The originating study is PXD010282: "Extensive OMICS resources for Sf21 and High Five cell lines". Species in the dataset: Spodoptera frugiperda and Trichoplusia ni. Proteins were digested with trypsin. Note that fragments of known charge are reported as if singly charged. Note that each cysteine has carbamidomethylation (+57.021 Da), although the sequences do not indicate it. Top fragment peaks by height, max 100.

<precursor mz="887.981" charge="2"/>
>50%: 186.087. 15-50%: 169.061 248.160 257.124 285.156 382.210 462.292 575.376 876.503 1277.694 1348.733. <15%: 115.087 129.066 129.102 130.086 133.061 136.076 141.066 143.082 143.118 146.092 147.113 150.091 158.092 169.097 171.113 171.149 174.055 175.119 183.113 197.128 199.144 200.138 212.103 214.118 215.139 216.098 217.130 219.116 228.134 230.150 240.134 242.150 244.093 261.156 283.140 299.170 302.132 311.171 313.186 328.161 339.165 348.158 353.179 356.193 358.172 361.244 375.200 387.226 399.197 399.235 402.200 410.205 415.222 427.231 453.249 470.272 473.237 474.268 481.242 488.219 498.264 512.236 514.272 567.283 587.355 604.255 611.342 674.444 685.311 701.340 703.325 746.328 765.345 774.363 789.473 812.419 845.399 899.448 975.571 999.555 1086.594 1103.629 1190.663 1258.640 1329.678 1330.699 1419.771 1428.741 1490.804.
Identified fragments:
147.113,y1 +K
248.160,y2 +T
361.244,y3 +L
462.292,y4 +T
575.376,y5 +L
674.444,y6 +V
789.473,y7 +D
876.503,y8 +S
975.571,y9 +V
1103.629,y10 +Q
1190.663,y11 +S
1277.694,y12 +S
1348.733,y13 +A
1419.771,y14 +A
1490.804,y15 +A
186.087,b2 +GQ
285.156,b3 +V
356.193,b4 +A
427.231,b5 +A
498.264,b6 +A
129.102,y1-18
130.086,y1-17
230.150,y2-18
1086.594,y10-17
169.061,b2-17
339.165,b4-17
410.205,b5-17
481.242,b6-17
567.283,b7-18
158.092,a2
399.235,a5
470.272,a6
115.087,AA-28 internal
143.082,AA internal
143.118,VA-28 internal
171.113,VA internal
197.128,LT-18 internal
200.138,QV-28 internal
214.118,AAA internal
215.139,LT internal
216.098,SQ internal
228.134,QV internal
242.150,VAA internal
299.170,QVA internal
302.132,VSD internal
313.186,VAAA internal
402.200,SSQV internal
415.222,SDVL internal
Candidate: GQVAAASSQVSDVLTLTK
Estimated confidence: confident
PTMs: none | Chemical formula: C75H131N21O28 | Calculated mass: 1773.9472 Da | Residues whose order the peaks leave open: G1-Q2